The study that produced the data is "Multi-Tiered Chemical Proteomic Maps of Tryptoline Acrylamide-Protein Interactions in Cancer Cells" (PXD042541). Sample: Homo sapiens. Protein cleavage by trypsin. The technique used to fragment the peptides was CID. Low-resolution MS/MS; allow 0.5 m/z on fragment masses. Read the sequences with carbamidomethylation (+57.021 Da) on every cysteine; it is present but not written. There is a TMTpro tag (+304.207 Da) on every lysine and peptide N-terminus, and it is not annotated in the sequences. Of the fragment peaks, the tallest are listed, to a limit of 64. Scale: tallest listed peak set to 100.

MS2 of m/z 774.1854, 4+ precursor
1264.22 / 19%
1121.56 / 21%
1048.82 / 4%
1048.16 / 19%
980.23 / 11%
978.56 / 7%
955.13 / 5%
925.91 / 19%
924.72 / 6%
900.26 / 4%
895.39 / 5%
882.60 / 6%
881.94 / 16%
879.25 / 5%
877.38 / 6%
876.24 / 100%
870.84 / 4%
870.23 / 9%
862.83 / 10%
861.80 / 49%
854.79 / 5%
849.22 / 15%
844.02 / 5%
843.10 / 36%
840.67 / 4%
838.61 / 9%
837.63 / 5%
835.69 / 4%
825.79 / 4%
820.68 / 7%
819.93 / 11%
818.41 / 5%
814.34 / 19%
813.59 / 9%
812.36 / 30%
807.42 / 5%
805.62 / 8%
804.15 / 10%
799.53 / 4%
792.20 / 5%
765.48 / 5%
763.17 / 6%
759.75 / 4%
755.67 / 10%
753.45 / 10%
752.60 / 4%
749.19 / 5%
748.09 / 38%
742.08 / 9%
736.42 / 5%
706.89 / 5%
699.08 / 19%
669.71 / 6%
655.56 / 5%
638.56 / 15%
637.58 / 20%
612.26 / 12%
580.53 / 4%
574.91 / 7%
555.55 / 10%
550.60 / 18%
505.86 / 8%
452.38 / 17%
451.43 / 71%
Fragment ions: 451.43: y1 +K | 550.60: y2 +V | 637.58: y3 +S | 736.42: y10^2+ | 879.25: y13^2+ +DGL | 555.55: b5^2+ | 612.26: b6^2+ +L | 669.71: b7^2+ +D | 755.67: b9^2+ +DG | 812.36: b10^2+ +L | 861.80: b11^2+ +V | 925.91: b12^2+ +Q | 1121.56: b15^2+ +DEF | 835.69: y5-H2O | 870.23: y13-H2O^2+ | 452.38: y1 13C
Proposed peptides: {"KSSVVLDDGLVQDEFSESVK": "almost certain, 99%"}
Mods: only the fixed ones | Mass error: +2.0 ppm | Explained intensity: 37% | Backbone bonds with an ion: 11 of 19 | Protein: Leucyl-cystinyl aminopeptidase (LNPEP, Q9UIQ6) | Location: 334-353 | Species: Homo sapiens | Precursor neutral mass: 3092.712 Da | Stretches of unproven order: K1-V5, D8-G9, D13-F15, S16-E17